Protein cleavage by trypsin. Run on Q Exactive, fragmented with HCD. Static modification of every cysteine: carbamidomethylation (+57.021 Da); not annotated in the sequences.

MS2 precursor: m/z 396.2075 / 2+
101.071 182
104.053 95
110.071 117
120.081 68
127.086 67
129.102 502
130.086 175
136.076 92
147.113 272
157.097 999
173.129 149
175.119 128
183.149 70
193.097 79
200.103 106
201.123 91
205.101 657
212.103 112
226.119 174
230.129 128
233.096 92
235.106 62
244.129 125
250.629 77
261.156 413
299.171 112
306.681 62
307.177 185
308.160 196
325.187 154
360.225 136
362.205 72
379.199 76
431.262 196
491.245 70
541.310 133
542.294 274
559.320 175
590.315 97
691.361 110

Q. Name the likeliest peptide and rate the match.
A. TMQAVNK
Conf.: 99%

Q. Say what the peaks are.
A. 147.11 (y1), 261.16 (y2), 360.23 (y3), 431.26 (y4), 559.32 (y5), 233.10 (b2), 129.10 (y1-H2O), 130.09 (y1-NH3), 244.13 (y2-NH3), 542.29 (y5-NH3), 205.10 (a2), 299.17 (QAV internal), 101.07 (immonium Q), 104.05 (immonium M)

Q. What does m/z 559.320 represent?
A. What appears at m/z 559.320 is y5, namely the last 5 residues (QAVNK), charge 1+.

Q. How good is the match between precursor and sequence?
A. Referenced to the computed m/z of 396.2076, the error is -0.3 ppm.

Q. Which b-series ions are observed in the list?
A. b2.